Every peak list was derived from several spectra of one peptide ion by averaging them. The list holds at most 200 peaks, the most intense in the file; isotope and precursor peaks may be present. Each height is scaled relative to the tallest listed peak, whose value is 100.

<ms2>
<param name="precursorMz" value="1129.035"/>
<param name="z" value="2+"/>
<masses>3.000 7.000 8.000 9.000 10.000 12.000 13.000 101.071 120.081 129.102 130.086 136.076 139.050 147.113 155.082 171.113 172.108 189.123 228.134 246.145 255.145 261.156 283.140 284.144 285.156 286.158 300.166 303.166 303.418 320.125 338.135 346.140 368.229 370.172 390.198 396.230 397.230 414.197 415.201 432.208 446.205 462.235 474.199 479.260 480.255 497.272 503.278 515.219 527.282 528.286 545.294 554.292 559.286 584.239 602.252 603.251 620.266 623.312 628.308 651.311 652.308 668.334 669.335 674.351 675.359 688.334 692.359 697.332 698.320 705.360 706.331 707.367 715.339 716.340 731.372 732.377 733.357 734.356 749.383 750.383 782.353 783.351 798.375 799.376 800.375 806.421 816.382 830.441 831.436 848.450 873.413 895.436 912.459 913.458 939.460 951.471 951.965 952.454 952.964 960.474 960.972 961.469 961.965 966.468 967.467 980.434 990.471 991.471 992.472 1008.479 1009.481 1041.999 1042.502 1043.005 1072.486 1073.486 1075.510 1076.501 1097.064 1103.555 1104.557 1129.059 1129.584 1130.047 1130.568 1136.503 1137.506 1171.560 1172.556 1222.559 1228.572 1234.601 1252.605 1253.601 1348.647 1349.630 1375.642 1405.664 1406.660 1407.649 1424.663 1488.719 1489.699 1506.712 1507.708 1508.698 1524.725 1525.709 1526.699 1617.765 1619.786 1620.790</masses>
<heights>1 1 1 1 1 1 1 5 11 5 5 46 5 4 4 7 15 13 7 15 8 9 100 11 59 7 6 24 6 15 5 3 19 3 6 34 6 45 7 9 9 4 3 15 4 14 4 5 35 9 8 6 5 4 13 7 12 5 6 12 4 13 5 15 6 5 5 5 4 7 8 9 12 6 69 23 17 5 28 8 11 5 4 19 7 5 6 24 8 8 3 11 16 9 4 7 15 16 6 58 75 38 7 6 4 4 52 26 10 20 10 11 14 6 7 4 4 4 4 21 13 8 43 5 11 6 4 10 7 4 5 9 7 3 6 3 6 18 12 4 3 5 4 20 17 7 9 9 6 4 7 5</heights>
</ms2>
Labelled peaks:
* 189.123 = y1+
* 246.145 = y2+
* 303.166 = y3+
* 432.208 = y4+
* 545.294 = y5+
* 692.359 = y6+
* 749.383 = y7+
* 848.450 = y8+
* 1008.479 = y9+
* 1252.605 = y11+
* 1524.725 = y14+
* 960.474 = y18++
* 1041.999 = y19++
* 338.135 = b3+
* 620.266 = b6+
* 733.357 = b7+
* 1136.503 = b11+
* 171.113 = y1-H2O+
* 228.134 = y2-H2O+
* 285.156 = y3-H2O+
* 414.197 = y4-H2O+
* 527.282 = y5-H2O+
* 674.351 = y6-H2O+
* 731.372 = y7-H2O+
* 830.441 = y8-H2O+
* 990.471 = y9-H2O+
* 1103.555 = y10-H2O+
* 1234.601 = y11-H2O+
* 1348.647 = y12-H2O+
* 1349.630 = y12-NH3+
* 1405.664 = y13-H2O+
* 1506.712 = y14-H2O+
* 1619.786 = y15-H2O+
* 951.471 = y18-H2O++
* 951.965 = y18-NH3++
* 320.125 = b3-H2O+
* 474.199 = b5-H2O+
* 602.252 = b6-H2O+
* 715.339 = b7-H2O+
* 816.382 = b8-H2O+
* 873.413 = b9-H2O+
* 705.360 = a7+
* 155.082 = internal PG
* 261.156 = internal FL
* 283.140 = internal PGQ
* 390.198 = internal FLE
* 396.230 = internal PGQI
* 446.205 = internal YPGQ
* 497.272 = internal PGQIT
* 554.292 = internal PGQITG
* 101.071 = imm(Q)
* 120.081 = imm(F)
* 136.076 = imm(Y)
* 284.144 = internal PGQ M+1
* 286.158 = y3-H2O+ M+1
* 397.230 = internal PGQI M+1
* 415.201 = y4-H2O+ M+1
* 528.286 = y5-H2O+ M+1
* 603.251 = b6-H2O+ M+1
* 675.359 = y6-H2O+ M+1
* 716.340 = b7-H2O+ M+1
* 732.377 = y7-H2O+ M+1
* 734.356 = b7+ M+1
* 750.383 = y7+ M+1
* 831.436 = y8-H2O+ M+1
* 952.454 = y18-NH3++ M+1
* 952.964 = y18-NH3++ M+2
* 960.972 = y18++ M+1
* 961.469 = y18++ M+2
* 961.965 = y18++ M+3
* 991.471 = y9-H2O+ M+1
* 992.472 = y9-H2O+ M+2
* 1009.481 = y9+ M+1
* 1042.502 = y19++ M+1
* 1043.005 = y19++ M+2
* 1104.557 = y10-H2O+ M+1
* 1137.506 = b11+ M+1
* 1253.601 = y11+ M+1
* 1406.660 = y13-H2O+ M+1
* 1407.649 = y13-H2O+ M+2
* 1507.708 = y14-H2O+ M+1
* 1508.698 = y14-H2O+ M+2
* 1525.709 = y14+ M+1
* 1526.699 = y14+ M+2
* 1620.790 = y15-H2O+ M+1
Suggested sequence: SSYPGQITGNMIC[Carbamidomethyl]VGFLEGGK[Acetyl] (confident)
Monoisotopic mass: 2256.0555 Da
Matched intensity: 76%
Bond coverage: 15 of 20

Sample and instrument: Taxonomy: Escherichia coli. Fragmentation type: HCD.